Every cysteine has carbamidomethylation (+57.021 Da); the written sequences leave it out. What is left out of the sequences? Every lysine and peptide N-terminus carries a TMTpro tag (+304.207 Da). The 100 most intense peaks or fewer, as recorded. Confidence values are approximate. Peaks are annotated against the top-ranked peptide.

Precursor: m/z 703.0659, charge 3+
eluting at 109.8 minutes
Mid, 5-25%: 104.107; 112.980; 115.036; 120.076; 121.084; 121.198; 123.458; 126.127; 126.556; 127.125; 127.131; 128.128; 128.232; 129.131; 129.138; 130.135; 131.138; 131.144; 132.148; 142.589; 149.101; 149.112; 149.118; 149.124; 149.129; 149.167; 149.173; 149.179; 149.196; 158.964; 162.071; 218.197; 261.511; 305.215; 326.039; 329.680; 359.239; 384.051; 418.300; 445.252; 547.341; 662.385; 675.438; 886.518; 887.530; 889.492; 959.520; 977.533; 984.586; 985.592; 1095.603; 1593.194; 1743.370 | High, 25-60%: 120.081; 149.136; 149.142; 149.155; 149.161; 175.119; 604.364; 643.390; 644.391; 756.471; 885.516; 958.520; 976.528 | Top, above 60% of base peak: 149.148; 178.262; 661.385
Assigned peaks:
ion	m/z
y1	175.119
y3	359.239
y6	643.390
y7	756.471
y8	885.516
y9	984.586
b1	418.300
b2	547.341
b3	661.385
b5	889.492
b6	976.528
b6-H2O	958.520
Imm-F	120.081
intact tag	305.215
reporter	126.127
reporter	127.125
reporter	127.131
reporter	128.128
reporter	129.131
reporter	129.138
reporter	130.135
reporter	131.138
reporter	131.144
reporter	132.148
Imm-F isotope	121.084
y6 isotope	644.391
b3 isotope	662.385
y8 isotope	886.518
y8 2nd isotope	887.530
b6-H2O isotope	959.520
b6 isotope	977.533
y9 isotope	985.592
Candidate: LENIDSFVELGQVALR
Certainty: 0.99
Lower-ranked matches: none
Elemental formula: C88[13C]7H156N22[15N]2O29; Theoretical neutral mass: 2106.1646 Da; Precursor error: +5.4 ppm; Observed mass: 2106.176 Da

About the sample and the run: Origin (species): Mus musculus. Experimental condition: material: heart. The digest was prepared with trypsin. How were the spectra acquired? On Orbitrap Fusion Lumos, using HCD.